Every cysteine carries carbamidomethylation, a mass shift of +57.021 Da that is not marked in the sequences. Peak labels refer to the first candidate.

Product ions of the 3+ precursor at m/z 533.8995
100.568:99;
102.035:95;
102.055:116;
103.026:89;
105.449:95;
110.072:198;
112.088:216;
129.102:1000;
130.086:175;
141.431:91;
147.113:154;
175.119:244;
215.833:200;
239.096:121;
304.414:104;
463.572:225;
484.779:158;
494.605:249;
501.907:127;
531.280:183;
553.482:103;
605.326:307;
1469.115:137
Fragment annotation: no ion series assigned
Best candidate: no reliable match
Neutral mass: 1598.677 Da

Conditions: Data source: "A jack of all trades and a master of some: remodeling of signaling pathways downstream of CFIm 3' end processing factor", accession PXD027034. The origin of the sample is Homo sapiens. The instrument used was Q Exactive HF.